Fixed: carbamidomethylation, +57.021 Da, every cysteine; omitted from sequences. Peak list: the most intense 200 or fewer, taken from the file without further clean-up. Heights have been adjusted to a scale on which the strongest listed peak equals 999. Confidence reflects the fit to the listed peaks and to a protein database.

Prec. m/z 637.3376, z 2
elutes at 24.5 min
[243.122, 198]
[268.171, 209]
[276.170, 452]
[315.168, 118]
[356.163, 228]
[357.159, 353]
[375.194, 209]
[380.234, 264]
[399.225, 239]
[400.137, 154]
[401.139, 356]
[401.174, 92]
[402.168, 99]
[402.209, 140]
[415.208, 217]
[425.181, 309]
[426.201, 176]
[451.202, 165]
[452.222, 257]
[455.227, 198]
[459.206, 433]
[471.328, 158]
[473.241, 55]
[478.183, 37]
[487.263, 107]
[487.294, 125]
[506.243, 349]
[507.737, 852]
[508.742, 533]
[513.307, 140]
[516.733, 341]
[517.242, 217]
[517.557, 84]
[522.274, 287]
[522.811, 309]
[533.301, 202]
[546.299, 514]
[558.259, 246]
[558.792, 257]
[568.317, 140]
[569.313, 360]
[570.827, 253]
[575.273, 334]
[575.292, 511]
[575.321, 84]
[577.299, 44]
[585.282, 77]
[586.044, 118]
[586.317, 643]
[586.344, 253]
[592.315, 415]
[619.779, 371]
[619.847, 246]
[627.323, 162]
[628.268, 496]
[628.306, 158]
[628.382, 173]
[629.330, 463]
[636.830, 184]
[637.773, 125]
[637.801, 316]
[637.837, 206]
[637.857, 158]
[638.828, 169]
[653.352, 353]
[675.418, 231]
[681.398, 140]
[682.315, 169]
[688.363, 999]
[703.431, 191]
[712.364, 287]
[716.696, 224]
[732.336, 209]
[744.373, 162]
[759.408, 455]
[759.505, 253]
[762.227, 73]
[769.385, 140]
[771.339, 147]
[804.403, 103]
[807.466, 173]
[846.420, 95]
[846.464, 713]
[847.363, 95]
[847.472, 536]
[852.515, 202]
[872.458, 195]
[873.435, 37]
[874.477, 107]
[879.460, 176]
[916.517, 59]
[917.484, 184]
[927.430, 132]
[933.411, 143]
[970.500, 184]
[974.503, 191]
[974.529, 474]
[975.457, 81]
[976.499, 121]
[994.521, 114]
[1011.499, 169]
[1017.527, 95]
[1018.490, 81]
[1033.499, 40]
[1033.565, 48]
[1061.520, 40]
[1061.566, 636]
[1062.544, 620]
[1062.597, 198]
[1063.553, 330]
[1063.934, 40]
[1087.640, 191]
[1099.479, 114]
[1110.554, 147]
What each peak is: 276.170 y2 +TR, 575.273 y5 +PSD, 688.363 y6 +I, 759.408 y7 +A, 846.420 y8 +S, 917.484 y9 +A, 974.503 y10 +G, 1061.520 y11 +S, 586.317 b7, 558.259 y5-NH3, 415.208 y8-NH3 2+, 568.317 b7-H2O, 681.398 b8-H2O
Proposed sequence: VISGASAIPSDTR (confident, 99%)
PTMs: none | Calculated mass: 1272.6674 Da | Precursor error: -5.3 ppm | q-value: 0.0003

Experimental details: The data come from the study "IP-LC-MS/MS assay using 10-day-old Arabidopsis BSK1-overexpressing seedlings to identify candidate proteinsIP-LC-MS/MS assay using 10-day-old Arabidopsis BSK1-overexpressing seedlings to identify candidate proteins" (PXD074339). Sample species: Arabidopsis thaliana. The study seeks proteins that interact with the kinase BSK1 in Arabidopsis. For digestion, trypsin was used. Spectra were recorded on timsTOF Pro using CID fragmentation.